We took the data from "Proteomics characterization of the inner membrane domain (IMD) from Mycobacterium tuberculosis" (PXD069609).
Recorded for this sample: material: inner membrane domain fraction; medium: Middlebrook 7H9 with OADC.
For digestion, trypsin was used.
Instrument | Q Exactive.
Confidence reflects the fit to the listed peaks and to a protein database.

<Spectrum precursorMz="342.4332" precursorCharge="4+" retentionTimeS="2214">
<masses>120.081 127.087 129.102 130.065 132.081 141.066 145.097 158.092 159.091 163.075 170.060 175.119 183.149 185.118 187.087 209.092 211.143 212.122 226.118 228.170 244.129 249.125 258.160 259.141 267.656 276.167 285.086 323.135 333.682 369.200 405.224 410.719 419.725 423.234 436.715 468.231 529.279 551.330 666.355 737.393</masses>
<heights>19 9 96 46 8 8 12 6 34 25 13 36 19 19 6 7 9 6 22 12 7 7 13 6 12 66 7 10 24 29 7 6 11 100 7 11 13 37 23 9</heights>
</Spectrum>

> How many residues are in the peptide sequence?
Residue count: 11.

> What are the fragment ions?
y3+ = 423.234, y2+ = 276.167, y4+ = 551.330, y1+ = 175.119, immonium W = 159.091, y6++ = 369.200, y5++ = 333.682, y5+ = 666.355, immonium F = 120.081, b4+ = 529.279, y2-H2O+ = 258.160, y4-NH3++ = 267.656, b2+ = 228.170, y7++ = 419.725, y8-H2O++ = 468.231, y6+ = 737.393, b2-NH3+ = 211.143, internal FT = 249.125, internal DK = 244.129, y3-H2O+ = 405.224, y2-NH3+ = 259.141, y7-H2O++ = 410.719, y1-NH3+ = 158.092, y3++ = 212.122

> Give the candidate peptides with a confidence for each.
#1 KVWDTADKFTR (0.99)

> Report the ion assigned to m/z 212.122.
Peak at m/z 212.122, assigned y3++: the last 3 residues (FTR), charge 2+.

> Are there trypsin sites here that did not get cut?
Missed after K1 and K8; count 2.

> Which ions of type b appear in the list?
b2 and b4.